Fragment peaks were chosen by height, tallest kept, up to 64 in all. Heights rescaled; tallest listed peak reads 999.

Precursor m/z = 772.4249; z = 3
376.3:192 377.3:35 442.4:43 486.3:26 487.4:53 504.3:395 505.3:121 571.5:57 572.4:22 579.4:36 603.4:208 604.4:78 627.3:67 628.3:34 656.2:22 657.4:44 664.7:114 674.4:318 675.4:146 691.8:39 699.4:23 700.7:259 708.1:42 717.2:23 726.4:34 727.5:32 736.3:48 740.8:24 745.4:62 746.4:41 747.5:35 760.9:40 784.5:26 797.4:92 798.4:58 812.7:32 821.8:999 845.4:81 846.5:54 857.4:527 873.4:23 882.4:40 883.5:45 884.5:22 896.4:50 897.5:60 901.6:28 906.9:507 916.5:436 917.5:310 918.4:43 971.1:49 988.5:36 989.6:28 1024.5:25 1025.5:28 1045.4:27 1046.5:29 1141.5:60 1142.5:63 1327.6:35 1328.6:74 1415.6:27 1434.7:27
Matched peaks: 376.3 -> y1, 377.3 -> y1+i, 442.4 -> b2, 486.3 -> y2-H2O, 504.3 -> y2, 505.3 -> y2+i, 603.4 -> y3, 604.4 -> y3+i, 657.4 -> y4-NH3, 664.7 -> b11²⁺, 674.4 -> y4, 675.4 -> y4+i, 700.7 -> y11²⁺, 821.8 -> b14²⁺, 845.4 -> b6, 846.5 -> b6+i, 857.4 -> b15²⁺, 901.6 -> y6, 906.9 -> b16²⁺, 916.5 -> b7, 917.5 -> b7+i, 988.5 -> y7, 989.6 -> y7+i, 1141.5 -> b10, 1327.6 -> b11
Shortlist:
* (+229.16)-VLDC(+57.02)GAAPGAWSQVAVQK(+229.16) (confident)
PTMs: a TMT 6/10/11-plex tag on the N-terminus, carbamidomethylation on C4 and a TMT 6/10/11-plex tag on K18; Intensity explained: 76%; Bonds covered: 10 of 17; From protein: rRNA methyltransferase 2, mitochondrial (MRM2, Q9UI43); Residues: 76-93; Species: Homo sapiens; Observed mass: 2314.253 Da

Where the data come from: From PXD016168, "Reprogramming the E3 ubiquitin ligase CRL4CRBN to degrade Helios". The sample was sourced from Homo sapiens. Experimental condition: run type: fraction series; strain: Jurkat; material: cells; health: T-cell acute lymphoblastic leukemia cell line; time: 4 hours; tmt channels: vehicle (DMSO) x3, ALV1 1 µM, ALV2 1 µM; fraction: 2. The proteins were cleaved with trypsin. Which instrument and fragmentation? Orbitrap Fusion Lumos and CID. MS2 resolution: low (0.5 m/z tolerance).